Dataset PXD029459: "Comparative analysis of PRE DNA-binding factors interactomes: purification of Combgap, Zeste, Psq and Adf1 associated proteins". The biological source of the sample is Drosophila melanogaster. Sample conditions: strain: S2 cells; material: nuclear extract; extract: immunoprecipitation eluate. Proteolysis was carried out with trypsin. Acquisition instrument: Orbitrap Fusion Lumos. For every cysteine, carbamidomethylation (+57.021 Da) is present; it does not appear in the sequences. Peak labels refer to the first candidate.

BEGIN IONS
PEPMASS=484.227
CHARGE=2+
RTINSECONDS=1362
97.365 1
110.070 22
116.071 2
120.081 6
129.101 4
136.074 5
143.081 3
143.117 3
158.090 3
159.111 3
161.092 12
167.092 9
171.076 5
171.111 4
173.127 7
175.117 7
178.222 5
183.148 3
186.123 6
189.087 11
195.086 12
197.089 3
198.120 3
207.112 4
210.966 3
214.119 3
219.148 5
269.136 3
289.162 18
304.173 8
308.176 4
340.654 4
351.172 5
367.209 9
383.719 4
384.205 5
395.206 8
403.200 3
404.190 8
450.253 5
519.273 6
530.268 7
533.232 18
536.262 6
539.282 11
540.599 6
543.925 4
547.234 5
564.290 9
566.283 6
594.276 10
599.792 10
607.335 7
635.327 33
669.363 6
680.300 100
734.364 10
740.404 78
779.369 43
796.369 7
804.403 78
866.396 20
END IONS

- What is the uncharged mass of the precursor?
  In daltons, 966.439, from (m/z − 1.00728) × 2.

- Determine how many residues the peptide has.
  Length: 8 residues.

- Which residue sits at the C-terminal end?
  R, arginine.

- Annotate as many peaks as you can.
  - F immonium, 120.081
- y1-NH3, 158.090
- a2, 161.092
- b2-H2O, 171.076
- y1, 175.117
- b2, 189.087
- y2, 289.162
- y5 2+, 340.654
- y3, 404.190
- y4, 533.232
- y5, 680.300
- y6, 779.369
- y7, 866.396

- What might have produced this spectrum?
  TSVFEDNR (secure, 99%)